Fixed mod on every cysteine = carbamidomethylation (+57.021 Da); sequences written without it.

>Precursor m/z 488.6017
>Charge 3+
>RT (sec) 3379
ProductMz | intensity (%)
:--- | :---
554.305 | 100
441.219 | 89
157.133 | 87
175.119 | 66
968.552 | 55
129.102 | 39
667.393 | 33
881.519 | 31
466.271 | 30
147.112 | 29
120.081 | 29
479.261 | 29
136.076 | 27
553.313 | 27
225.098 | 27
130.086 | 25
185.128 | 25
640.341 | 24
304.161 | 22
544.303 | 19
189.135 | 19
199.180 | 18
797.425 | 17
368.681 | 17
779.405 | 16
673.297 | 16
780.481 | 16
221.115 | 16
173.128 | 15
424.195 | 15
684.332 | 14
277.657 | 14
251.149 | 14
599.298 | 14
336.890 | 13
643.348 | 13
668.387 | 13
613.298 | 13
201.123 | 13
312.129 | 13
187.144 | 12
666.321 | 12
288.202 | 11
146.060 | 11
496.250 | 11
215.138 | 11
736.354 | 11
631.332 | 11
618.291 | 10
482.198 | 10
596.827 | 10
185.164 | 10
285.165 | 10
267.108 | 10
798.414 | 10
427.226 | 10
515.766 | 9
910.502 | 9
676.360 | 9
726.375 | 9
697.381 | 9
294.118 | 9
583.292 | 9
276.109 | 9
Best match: ALSSHSTLIIHER
ID confidence: secure
Calculated mass: 1462.7892 Da
Mass error: -4.1 ppm
Share of listed intensity explained: 64%
Backbone bonds with an ion: 11 of 12
Precursor neutral mass: 1462.783 Da
Order taken from the database: A1-L2
Fragment ions:
* 157.13 = a2
* 173.13 = int(LS-CO)
* 175.12 = y1
* 185.13 = b2
* 187.14 = int(TL-CO)
* 201.12 = int(LS)
* 215.14 = int(TL)
* 221.12 = y3²⁺
* 225.10 = int(SH)
* 251.15 = int(IH)
* 267.11 = int(HE)
* 277.66 = y4²⁺
* 294.12 = int(SSH-H2O)
* 304.16 = y2
* 312.13 = int(SSH)
* 424.20 = y3-NH3
* 441.22 = y3
* 496.25 = b5
* 544.30 = y9-H2O²⁺
* 553.31 = y9²⁺
* 554.31 = y4
* 583.29 = b6
* 596.83 = y10²⁺
* 631.33 = y11-H2O²⁺
* 640.34 = y11²⁺
* 666.32 = b7-H2O
* 667.39 = y5
* 684.33 = b7
* 779.41 = b8-H2O
* 780.48 = y6
* 797.43 = b8
* 881.52 = y7
* 910.50 = b9
* 968.55 = y8

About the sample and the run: The sample was prepared from Homo sapiens. The sample: run type: fraction series; strain: HEK293; material: cells; dose: 250 µg peptide; fraction: 06. Protease used: trypsin. Precursors were fragmented using HCD.